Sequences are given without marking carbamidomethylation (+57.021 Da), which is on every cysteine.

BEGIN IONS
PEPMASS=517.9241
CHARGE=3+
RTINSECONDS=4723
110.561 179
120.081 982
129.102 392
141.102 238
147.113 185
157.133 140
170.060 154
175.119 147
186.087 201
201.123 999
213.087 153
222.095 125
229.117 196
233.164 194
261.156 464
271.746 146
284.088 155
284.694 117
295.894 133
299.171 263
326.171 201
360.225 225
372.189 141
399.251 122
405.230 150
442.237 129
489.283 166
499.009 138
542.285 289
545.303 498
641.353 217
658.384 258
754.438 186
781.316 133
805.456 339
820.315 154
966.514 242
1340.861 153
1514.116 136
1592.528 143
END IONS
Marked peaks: y1 +R 175.119 | y3 +VM 405.230 | y4 +H 542.285 | y5 +V 641.353 | y6 +L 754.438 | y8 +PD 966.514 | b2 +QG 186.087 | b3-NH3 284.088
Top hit: QGDEGVPDLVHVMR
ID confidence: secure
Mods: none
Calculated mass: 1550.7511 Da
Precursor error: -0.4 ppm
Share of listed intensity explained: 17%
Backbone bonds with an ion: 7 of 13
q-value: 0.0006
Measured neutral mass: 1550.750 Da

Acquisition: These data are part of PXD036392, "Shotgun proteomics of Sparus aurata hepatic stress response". Sample species: Sparus aurata. Liver proteins extracted in urea/thiourea/CHAPS, cleaned up, SP3 digestion with Trypsin/LysC; 500 ng peptides on nanoLC (50 cm C18 EASY-Spray) coupled to Q Exactive, positive-mode DDA top-10 HCD, label-free. Experimental condition: material: liver; trial: net handling; time: 45 days. Digestion: trypsin. Instrument for these spectra: Q Exactive.